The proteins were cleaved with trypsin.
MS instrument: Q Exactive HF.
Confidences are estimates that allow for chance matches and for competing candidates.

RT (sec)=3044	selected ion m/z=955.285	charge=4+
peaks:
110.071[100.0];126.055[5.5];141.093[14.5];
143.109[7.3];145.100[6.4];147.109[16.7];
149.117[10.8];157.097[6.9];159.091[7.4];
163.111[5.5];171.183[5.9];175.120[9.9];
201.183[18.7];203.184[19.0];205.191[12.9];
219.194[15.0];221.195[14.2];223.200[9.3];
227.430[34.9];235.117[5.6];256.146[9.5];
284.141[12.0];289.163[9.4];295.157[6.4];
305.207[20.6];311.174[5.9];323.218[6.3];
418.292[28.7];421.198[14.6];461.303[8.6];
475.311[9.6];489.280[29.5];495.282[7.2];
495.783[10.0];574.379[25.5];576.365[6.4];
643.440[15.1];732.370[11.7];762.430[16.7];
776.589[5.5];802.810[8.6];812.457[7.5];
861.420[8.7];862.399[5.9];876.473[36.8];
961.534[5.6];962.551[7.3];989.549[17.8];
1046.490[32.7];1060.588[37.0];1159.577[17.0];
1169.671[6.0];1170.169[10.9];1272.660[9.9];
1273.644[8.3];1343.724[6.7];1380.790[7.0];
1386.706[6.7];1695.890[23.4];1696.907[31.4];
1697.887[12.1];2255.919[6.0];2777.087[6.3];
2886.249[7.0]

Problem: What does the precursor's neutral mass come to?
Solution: Taking the proton mass 1.00728 off the m/z and then multiplying by 4 gives 3817.111 Da.

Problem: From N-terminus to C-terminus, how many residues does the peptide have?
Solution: The peptide has 31 residues.

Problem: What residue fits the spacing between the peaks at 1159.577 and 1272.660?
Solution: The separation is 113.083, consistent with leucine or isoleucine (L/I) at residue mass 113.084.

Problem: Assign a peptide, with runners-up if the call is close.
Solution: (+304.21)-LGTGENLAPWHPIK(+304.21)PGGVLILGQEQDTVGGR
Assignment confidence: 99%
Other candidates: none

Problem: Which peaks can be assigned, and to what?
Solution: 110.071 = immonium H | 157.097 = int(GV) | 159.091 = immonium W | 175.120 = y1 | 235.117 = int(HP) | 256.146 = int(PW-CO) | 284.141 = int(PW) | 289.163 = y3 | 311.174 = int(PGGV) | 418.292 = b1 | 421.198 = int(PWH) | 475.311 = b2 | 489.280 = y5 | 576.365 = b3 | 643.440 = int(PIK(+304.21)) | 732.370 = y7 | 762.430 = b5 | 861.420 = y8 | 876.473 = b6 | 989.549 = b7 | 1046.490 = y10 | 1060.588 = b8 | 1159.577 = y11 | 1169.671 = y20(2+) | 1170.169 = y20(2+) iso1 | 1272.660 = y12 | 1343.724 = b10 | 1695.890 = y17 | 1696.907 = y17 iso1